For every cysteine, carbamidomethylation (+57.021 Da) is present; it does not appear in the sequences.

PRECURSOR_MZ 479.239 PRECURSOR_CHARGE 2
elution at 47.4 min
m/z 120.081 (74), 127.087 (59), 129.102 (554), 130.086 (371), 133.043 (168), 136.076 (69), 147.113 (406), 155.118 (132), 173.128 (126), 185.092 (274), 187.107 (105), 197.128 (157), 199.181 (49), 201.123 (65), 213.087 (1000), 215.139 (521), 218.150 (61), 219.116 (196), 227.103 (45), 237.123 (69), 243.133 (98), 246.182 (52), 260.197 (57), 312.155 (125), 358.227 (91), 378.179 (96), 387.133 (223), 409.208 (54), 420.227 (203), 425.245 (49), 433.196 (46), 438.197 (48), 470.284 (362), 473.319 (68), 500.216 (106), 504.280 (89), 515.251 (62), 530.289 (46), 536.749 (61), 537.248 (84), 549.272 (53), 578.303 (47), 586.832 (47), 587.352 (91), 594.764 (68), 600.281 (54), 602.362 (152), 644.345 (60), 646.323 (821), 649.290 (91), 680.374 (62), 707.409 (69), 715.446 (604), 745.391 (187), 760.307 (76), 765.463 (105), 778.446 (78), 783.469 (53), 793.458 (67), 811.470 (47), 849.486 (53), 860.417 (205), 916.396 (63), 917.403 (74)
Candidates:
1. PDVPECLK | very high, 99%
Calculated monoisotopic mass: 956.4637 Da | Neutral mass: 956.463 Da | Cleavage: one end was not made by the enzyme
Labelled peaks: 147.113 y1, 260.197 y2, 420.227 y3, 549.272 y4, 646.323 y5, 745.391 y6, 860.417 y7, 213.087 b2, 312.155 b3, 409.208 b4, 129.102 y1-H2O, 130.086 y1-NH3, 185.092 a2, 387.133 int. PEC, 500.216 int. PECL, 133.043 immonium C(cam)

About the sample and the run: Proteins were subjected to digestion with trypsin. Fragmentation by HCD; spectra measured on Orbitrap Exploris 480.